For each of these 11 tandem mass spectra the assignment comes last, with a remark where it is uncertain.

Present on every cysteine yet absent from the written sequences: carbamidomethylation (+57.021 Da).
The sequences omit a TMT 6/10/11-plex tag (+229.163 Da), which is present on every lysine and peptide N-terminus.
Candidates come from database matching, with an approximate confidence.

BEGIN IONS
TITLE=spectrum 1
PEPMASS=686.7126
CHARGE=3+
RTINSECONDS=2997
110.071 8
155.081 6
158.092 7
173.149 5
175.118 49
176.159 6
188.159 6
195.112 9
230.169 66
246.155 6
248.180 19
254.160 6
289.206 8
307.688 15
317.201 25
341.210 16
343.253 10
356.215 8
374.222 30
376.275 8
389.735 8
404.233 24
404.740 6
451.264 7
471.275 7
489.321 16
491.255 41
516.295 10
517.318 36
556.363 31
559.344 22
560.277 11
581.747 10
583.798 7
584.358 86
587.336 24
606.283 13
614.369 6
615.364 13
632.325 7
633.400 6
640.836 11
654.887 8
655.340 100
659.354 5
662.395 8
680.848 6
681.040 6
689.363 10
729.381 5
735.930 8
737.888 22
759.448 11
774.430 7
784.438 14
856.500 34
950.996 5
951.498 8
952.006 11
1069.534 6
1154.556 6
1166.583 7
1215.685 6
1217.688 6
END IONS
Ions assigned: 158.092 y1-NH3; 175.118 y1; 230.169 cleaved tag; 246.155 y2; 289.206 a1; 317.201 b1; 356.215 b2-H2O; 374.222 b2; 471.275 b3; 491.255 y5; 556.363 a4; 583.798 y11-NH3++; 584.358 b4; 606.283 y6; 632.325 y12-NH3++; 640.836 y12++; 680.848 y13-NH3++; 681.040 precursor-NH3+++; 689.363 y13++; 729.381 y14-NH3++; 737.888 y14++; 784.438 b13++; 1069.534 y10-NH3; 1166.583 y11-NH3
Top candidate: SGPLPPPPPINRN[Deamidated]GSTAR, firm, 99%

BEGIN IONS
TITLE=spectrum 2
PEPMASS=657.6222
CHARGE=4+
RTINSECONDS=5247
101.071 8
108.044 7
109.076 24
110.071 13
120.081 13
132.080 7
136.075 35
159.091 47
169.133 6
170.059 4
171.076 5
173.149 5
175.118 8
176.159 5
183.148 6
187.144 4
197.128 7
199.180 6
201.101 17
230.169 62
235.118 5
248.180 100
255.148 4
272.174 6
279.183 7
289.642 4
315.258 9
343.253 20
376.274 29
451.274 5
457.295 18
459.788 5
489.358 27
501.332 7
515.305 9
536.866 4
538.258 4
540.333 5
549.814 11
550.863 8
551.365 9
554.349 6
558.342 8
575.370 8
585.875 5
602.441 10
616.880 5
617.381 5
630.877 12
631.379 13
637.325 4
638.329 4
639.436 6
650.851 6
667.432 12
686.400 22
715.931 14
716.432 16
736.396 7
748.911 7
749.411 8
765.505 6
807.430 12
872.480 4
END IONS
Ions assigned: 101.071 immonium Q; 120.081 immonium F; 175.118 y1; 230.169 cleaved tag; 501.332 b5++; 538.258 y4; 550.863 b6++; 551.365 b6++ M+1; 630.877 b7++; 631.379 b7++ M+1; 637.325 y5; 638.329 y5 M+1; 715.931 b9++; 716.432 b9++ M+1; 736.396 y6; 807.430 y7
Top candidate: KPFLGVCLGM[Oxidation]QLAVVEFSR as its M+2 isotope, good, 90%

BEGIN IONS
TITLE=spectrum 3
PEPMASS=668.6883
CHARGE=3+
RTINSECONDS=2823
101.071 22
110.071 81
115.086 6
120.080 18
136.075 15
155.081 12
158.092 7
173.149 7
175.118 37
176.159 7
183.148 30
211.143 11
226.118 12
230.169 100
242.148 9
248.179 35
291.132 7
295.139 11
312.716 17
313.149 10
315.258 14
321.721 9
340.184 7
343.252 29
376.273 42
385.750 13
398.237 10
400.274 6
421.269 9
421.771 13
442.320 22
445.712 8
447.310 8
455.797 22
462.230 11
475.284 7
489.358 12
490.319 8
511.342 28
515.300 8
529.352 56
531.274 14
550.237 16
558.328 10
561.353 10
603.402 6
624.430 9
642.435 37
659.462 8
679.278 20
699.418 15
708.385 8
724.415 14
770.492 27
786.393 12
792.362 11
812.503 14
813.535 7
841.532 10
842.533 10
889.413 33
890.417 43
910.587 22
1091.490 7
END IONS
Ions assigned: 101.071 immonium Q; 158.092 y1-NH3; 175.118 y1; 230.169 cleaved tag; 315.258 a1; 340.184 int. PIE; 343.252 b1; 442.320 b2; 511.342 b3-H2O; 529.352 b3; 550.237 y4; 624.430 b4-H2O; 642.435 b4; 679.278 y5; 770.492 b5; 792.362 y6; 813.535 a6; 841.532 b6; 842.533 b6 M+1; 889.413 y7; 890.417 y7 M+1
Top candidate: IVSLQAASNPIECSQR as its M+2 isotope, fair, 75% / IVSLQAASN[Deamidated]PIECSQR as its M+1 isotope, speculative, 20%
Either deamidation, or the instrument picked a heavier isotope.

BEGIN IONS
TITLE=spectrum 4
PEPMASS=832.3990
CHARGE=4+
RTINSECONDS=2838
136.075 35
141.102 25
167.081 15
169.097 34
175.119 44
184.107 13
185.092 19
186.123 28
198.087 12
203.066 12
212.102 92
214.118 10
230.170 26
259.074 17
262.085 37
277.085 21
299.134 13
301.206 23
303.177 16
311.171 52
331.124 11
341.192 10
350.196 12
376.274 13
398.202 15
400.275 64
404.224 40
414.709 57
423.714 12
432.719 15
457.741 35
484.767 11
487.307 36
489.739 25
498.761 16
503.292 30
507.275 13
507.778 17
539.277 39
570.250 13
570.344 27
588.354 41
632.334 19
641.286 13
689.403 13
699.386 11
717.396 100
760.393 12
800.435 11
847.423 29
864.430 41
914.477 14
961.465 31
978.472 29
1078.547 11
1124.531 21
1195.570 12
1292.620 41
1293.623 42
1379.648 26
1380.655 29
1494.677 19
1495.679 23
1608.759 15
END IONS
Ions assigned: 136.075 immonium Y; 141.102 int. PA-CO; 167.081 int. SP-H2O; 169.097 int. PA; 175.119 y1; 184.107 int. PN-CO; 185.092 int. SP; 186.123 int. NV-CO; 203.066 int. DS; 212.102 int. PN; 214.118 int. NV; 230.170 cleaved tag; 259.074 int. EM[Oxidation]-H2O; 262.085 int. M[Oxidation]N; 277.085 int. EM[Oxidation]; 299.134 int. SPN; 301.206 b1; 303.177 y2; 311.171 int. PNV; 331.124 int. AGDS; 398.202 int. SPNV; 400.275 b2; 404.224 y3; 487.307 b3; 503.292 y4; 539.277 int. PNVLD; 570.344 b4-H2O; 588.354 b4; 632.334 y5; 689.403 a5; 699.386 b5-H2O; 717.396 b5; 760.393 y6; 800.435 b6-CH4SO; 847.423 y7; 864.430 b6; 914.477 b7-CH4SO; 961.465 y8; 978.472 b7; 1124.531 y9; 1195.570 y10; 1292.620 y11; 1293.623 y11 M+1; 1379.648 y12; 1380.655 y12 M+1; 1494.677 y13; 1495.679 y13 M+1
Top candidate: AVSTEM[Oxidation]NVAGDSPNVLDSPAYNSQEVTQR as its M+2 isotope, good, 90% / AVSTEM[Oxidation]NVAGDSPN[Deamidated]VLDSPAYNSQEVTQR as its M+1 isotope, speculative, 10%
Either deamidation, or the instrument picked a heavier isotope.

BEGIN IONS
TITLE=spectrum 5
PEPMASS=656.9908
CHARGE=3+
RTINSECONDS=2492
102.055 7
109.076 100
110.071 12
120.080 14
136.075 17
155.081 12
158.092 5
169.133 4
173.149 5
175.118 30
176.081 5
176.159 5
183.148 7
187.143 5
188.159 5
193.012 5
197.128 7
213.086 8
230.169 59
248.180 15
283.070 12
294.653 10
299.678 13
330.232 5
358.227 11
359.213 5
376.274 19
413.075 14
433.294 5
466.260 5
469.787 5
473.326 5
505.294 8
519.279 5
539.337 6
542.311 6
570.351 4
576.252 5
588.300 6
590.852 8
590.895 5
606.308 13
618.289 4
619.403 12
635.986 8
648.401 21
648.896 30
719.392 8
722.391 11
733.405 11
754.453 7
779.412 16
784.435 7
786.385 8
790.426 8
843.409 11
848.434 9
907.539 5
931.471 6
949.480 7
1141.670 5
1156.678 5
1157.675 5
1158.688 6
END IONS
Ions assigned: 102.055 immonium E; 158.092 y1-NH3; 175.118 y1; 230.169 cleaved tag; 519.279 b3; 542.311 b4-CH4SO; 588.300 b4-H2O; 606.308 b4; 719.392 b5; 784.435 b6-CH4SO; 848.434 b6; 931.471 b7-H2O; 949.480 b7
Top candidate: AM[Oxidation]ASLETIGPLM[Dioxidation]NGMR, speculative, 25% / AM[Oxidation]ASLETIGPLMNGM[Dioxidation]R, speculative, 10% / anything else, fair, 65%
Localization is not certain.

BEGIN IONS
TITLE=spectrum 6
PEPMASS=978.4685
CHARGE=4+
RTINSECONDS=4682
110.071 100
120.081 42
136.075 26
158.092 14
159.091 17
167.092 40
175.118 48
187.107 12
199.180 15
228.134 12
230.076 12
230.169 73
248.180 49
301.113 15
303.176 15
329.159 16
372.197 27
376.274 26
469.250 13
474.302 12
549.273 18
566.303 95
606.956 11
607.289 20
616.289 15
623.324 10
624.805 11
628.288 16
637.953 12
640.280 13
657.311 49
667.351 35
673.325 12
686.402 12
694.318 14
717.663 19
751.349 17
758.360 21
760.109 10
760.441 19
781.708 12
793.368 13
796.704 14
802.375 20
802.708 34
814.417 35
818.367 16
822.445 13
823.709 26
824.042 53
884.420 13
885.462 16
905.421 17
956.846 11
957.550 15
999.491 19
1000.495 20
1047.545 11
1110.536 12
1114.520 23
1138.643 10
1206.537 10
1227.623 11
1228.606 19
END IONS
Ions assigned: 110.071 immonium H; 120.081 immonium F; 136.075 immonium Y; 158.092 y1-NH3; 175.118 y1; 230.169 cleaved tag; 301.113 int. DNA; 303.176 y2; 329.159 y5++; 640.280 y5-NH3; 657.311 y5; 758.360 y6; 905.421 y7
Top candidate: MSFASNLN[Deamidated]HYGMTHVASVSDVLLDNAFTPPCQR as its M+1 isotope, speculative, 20% / MSFASNLNHYGMTHVASVSDVLLDNAFTPPCQR as its M+2 isotope, speculative, 20% / MSFASN[Deamidated]LNHYGMTHVASVSDVLLDNAFTPPCQR as its M+1 isotope, speculative, 10% / anything else, tentative, 50%
Either deamidation, or the instrument picked a heavier isotope.

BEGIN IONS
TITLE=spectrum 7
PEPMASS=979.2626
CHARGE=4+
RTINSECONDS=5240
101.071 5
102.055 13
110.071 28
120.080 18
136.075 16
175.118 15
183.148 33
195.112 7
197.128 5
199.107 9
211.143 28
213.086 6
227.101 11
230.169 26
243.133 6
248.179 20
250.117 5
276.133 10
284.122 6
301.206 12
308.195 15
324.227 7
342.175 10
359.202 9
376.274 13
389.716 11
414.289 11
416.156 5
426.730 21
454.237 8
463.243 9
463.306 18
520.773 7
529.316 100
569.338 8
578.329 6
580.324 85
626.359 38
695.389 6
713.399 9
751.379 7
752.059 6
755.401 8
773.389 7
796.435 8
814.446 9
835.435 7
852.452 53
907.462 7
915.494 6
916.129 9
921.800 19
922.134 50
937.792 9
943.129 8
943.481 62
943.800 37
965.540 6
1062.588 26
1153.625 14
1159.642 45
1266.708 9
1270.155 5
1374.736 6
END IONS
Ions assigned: 101.071 immonium Q; 102.055 immonium E; 110.071 immonium H; 120.080 immonium F; 136.075 immonium Y; 175.118 y1; 183.148 int. PL-CO; 195.112 int. PP; 199.107 int. EP-CO; 211.143 int. PL; 213.086 int. DP; 227.101 int. EP; 230.169 cleaved tag; 243.133 int. LE; 276.133 int. FQ; 284.122 int. PEG; 301.206 b1; 308.195 int. PPL; 324.227 int. PLI; 342.175 y3-NH3; 359.202 y3; 414.289 b2; 416.156 int. DHY; 426.730 y8++; 529.316 b3; 569.338 y5; 580.324 y11++; 695.389 b5-H2O; 713.399 b5; 755.401 y7; 796.435 b6-H2O; 814.446 b6; 835.435 y8-NH3; 852.452 y8; 915.494 a7; 943.481 b7; 965.540 y9; 1062.588 y10; 1153.625 b9; 1159.642 y11; 1266.708 b10; 1270.155 b20++; 1374.736 y14
Top candidate: ALDPSTEPLIFQQLEIDHYVGSAPPLPEGPLPSR as its M+1 isotope, tentative, 45% / ALDPSTEPLIFQ[Deamidated]QLEIDHYVGSAPPLPEGPLPSR, speculative, 25% / ALDPSTEPLIFQQ[Deamidated]LEIDHYVGSAPPLPEGPLPSR, speculative, 25%
Either deamidation, or the instrument picked a heavier isotope.

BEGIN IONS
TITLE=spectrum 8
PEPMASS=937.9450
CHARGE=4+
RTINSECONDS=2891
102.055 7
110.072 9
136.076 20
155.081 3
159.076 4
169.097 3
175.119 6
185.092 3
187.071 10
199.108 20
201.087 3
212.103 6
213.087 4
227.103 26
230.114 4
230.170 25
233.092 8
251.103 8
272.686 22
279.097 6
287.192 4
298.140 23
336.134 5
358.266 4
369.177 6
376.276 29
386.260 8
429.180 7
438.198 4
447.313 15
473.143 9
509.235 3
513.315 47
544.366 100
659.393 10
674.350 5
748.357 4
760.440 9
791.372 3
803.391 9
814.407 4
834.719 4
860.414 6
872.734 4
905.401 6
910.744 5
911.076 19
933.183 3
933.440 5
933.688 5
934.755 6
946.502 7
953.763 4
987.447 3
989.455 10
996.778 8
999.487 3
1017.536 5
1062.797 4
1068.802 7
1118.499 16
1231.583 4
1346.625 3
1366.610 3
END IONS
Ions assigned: 102.055 immonium E; 110.072 immonium H; 159.076 int. EG-CO; 169.097 int. PA; 185.092 int. DP-CO; 187.071 int. EG; 213.087 int. DP; 230.170 cleaved tag; 272.686 y3++; 287.192 b1; 358.266 a2; 376.276 y1; 386.260 b2; 447.313 y2; 544.366 y3; 659.393 y4; 674.350 b4; 748.357 b15+++; 760.440 y5; 791.372 b16+++; 803.391 b5; 860.414 b6; 910.744 b19+++; 911.076 b19+++ M+1; 933.183 precursor-NH3++++; 933.440 precursor-NH3++++ M+1; 933.688 precursor-NH3++++ M+2; 946.502 y7; 989.455 b7; 1017.536 y8; 1118.499 b8; 1231.583 b9
Top candidate: GVQCEGEEINCHDKQEENDAGETDPAK as its M+2 isotope, good, 85% / GVQCEGEEIN[Deamidated]CHDKQEENDAGETDPAK as its M+1 isotope, speculative, 5%
Either deamidation, or the instrument picked a heavier isotope.

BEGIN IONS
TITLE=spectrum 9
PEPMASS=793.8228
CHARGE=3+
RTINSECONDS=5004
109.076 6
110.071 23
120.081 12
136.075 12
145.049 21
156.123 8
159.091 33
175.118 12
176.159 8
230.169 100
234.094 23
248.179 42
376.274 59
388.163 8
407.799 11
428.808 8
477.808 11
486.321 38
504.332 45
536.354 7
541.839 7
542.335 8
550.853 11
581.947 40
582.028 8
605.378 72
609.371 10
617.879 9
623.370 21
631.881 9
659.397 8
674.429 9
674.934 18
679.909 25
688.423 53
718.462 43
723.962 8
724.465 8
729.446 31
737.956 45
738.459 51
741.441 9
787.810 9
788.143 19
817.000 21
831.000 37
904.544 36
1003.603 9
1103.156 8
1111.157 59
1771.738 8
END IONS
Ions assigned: 136.075 immonium Y; 159.091 immonium W; 230.169 cleaved tag; 376.274 y1; 428.808 b3++; 477.808 b4-NH3++; 486.321 b4++; 504.332 y2; 541.839 b5-NH3++; 542.335 b5-NH3++ M+1; 605.378 y3; 623.370 b6-NH3++; 631.881 b6++; 679.909 b7-NH3++; 688.423 b7++; 718.462 y4; 729.446 b8-NH3++; 737.956 b8++; 738.459 b8++ M+1; 787.810 precursor-NH3+++; 788.143 precursor-NH3+++ M+1; 831.000 b9++; 904.544 y5; 1003.603 y6
Top candidate: KIRDQYLVWLTQK as its M+1 isotope, firm, 99%

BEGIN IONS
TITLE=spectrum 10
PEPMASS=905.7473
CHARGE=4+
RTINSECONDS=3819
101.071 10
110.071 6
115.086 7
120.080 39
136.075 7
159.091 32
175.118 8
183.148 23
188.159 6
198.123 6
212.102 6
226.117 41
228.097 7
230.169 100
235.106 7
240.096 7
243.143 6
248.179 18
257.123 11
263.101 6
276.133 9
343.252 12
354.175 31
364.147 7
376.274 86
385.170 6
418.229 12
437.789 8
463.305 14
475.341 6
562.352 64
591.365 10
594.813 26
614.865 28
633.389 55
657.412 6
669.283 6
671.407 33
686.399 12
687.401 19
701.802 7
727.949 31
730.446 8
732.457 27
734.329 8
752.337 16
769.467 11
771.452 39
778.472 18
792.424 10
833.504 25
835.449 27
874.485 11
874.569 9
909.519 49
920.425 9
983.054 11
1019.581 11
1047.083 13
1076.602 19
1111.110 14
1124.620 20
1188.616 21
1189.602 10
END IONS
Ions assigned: 101.071 immonium Q; 120.080 immonium F; 230.169 cleaved tag; 354.175 int. QQP; 364.147 int. TFD; 376.274 y1; 418.229 y5++; 437.789 b4++; 463.305 y2; 591.365 y3; 594.813 y8++; 614.865 b7++; 671.407 b8++; 727.949 b9++; 769.467 b10-H2O++; 771.452 y5-CH4SO; 778.472 b10++; 835.449 y5; 874.569 b4; 909.519 b12++; 983.054 b13++; 1047.083 b14++; 1111.110 b15++; 1124.620 y8-CH4SO; 1188.616 y8
Top candidate: SLSKPQEILTFDFQQPIPQQPM[Oxidation]QSK as its M+1 isotope, firm, 98%

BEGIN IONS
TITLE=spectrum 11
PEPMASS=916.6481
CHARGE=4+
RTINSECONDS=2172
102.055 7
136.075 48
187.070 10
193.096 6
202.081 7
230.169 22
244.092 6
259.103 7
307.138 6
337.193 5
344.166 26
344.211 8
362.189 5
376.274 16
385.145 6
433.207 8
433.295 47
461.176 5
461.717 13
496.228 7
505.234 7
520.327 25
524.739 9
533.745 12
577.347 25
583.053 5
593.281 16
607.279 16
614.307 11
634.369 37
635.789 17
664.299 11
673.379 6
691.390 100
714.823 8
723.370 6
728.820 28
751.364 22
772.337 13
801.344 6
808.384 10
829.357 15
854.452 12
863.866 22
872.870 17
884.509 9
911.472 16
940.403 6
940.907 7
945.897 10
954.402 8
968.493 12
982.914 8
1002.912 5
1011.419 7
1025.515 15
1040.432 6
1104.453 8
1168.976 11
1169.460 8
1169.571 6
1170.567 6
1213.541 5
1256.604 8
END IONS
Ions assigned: 102.055 immonium E; 136.075 immonium Y; 187.070 int. GE; 202.081 int. GGS; 230.169 cleaved tag; 244.092 int. GGE; 259.103 int. GGGS; 337.193 y6-H2O++; 344.211 b2; 376.274 y1; 433.207 b9++; 433.295 y2; 461.717 b10++; 496.228 b11-H2O++; 505.234 b11++; 520.327 y3; 524.739 b12-H2O++; 533.745 b12++; 577.347 y4; 607.279 b13++; 614.307 b6; 634.369 y5; 635.789 b14++; 664.299 b15++; 673.379 y6-H2O; 691.390 y6; 723.370 a7; 728.820 b16++; 751.364 b7; 772.337 b17++; 808.384 b8; 829.357 b19++; 854.452 y7; 863.866 b20-H2O++; 872.870 b20++; 911.472 y8; 954.402 b21++; 968.493 y9; 982.914 b22++; 1011.419 b23++; 1025.515 y10; 1104.453 b25++; 1168.976 b26++; 1169.571 y12; 1170.567 y12 M+1; 1213.541 b13; 1256.604 y13
Top candidate: GGS[Dehydrated]GGSHGGGSGFGGESGGSYGGGEEASGSGGGYGGGSGK, tentative, 45% / GGSGGS[Dehydrated]HGGGSGFGGESGGSYGGGEEASGSGGGYGGGSGK, tentative, 45% / anything else, speculative, 10%
Localization is not certain.

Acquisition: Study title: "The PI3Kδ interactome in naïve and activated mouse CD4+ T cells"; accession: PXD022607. In terms of species, the sample is from Mus musculus. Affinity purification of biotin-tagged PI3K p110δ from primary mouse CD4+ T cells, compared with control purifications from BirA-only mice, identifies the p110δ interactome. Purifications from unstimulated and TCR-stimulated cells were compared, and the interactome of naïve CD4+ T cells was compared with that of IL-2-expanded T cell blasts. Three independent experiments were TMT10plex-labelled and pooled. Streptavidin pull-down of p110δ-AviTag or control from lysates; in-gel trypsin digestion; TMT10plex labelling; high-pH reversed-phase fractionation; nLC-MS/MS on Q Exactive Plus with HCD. The sample: material: CD4+ T cell blasts; extract: streptavidin affinity purification; mixed: p110δ-AviTag vs control pull-down, unstimulated vs TCR-stimulated. Cleaved with trypsin. MS2 spectra: HCD, acquired on Q Exactive Plus.